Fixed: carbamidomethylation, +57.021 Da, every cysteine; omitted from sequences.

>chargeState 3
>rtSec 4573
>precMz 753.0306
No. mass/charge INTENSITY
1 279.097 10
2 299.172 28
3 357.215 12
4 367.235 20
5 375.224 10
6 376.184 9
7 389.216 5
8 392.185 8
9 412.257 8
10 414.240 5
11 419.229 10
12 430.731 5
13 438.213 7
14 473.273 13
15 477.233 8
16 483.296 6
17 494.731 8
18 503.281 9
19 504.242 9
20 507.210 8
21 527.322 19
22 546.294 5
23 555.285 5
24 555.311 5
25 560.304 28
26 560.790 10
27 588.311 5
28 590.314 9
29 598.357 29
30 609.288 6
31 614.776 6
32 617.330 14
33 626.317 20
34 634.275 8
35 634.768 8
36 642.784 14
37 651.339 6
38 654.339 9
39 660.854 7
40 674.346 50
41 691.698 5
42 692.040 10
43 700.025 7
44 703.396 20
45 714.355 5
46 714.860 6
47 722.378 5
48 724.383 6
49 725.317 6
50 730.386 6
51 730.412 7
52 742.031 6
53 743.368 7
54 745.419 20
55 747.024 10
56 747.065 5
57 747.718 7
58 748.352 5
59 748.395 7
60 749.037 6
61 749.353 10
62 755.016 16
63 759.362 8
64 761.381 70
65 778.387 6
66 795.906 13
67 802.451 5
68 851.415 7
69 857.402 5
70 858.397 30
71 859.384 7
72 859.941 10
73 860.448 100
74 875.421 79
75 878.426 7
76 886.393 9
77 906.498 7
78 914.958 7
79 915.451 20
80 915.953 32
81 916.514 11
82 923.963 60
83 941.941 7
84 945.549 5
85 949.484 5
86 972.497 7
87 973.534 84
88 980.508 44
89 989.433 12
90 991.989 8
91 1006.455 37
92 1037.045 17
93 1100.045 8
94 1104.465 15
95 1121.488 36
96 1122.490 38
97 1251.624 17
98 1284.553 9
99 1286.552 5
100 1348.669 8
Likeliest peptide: DKLGLAFDIYDMNSNGQIDK
Confidence: confident
Chemical formula: C98H153N25O34S
Monoisotopic mass: 2256.0732 Da
Intensity explained: 58%
Bond coverage: 15 of 19
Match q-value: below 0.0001
Identified fragments: 279.097 is YD internal, 299.172 is GQI internal, 357.215 is b3, 375.224 is y3, 376.184 is FDI internal, 389.216 is GLAF internal, 392.185 is DIY internal, 414.240 is b4, 430.731 is b8^2, 438.213 is y8^2, 494.731 is y9-H2O^2, 503.281 is y4, 507.210 is DIYD internal, 527.322 is b5, 560.304 is y5, 598.357 is b6, 626.317 is b11^2, 634.275 is y11-NH3^2, 642.784 is y11^2, 674.346 is y6, 743.368 is y7-H2O, 745.419 is b7, 747.024 is precursor-H2O^3, 761.381 is y7, 857.402 is y8-H2O, 858.397 is y8-NH3, 860.448 is b8, 875.421 is y8, 941.941 is b17^2, 973.534 is b9, 989.433 is y9-NH3, 1006.455 is y9, 1104.465 is y10-NH3, 1121.488 is y10, 1122.490 is y10 iso1, 1251.624 is b11, 1284.553 is y11

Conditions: Sample from Adineta vaga. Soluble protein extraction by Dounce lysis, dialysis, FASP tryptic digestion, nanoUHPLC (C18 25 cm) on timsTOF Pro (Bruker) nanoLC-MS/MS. Conditions of this sample: material: whole animal soluble protein extract. Protein digestion was performed with trypsin. Which instrument? timsTOF Pro.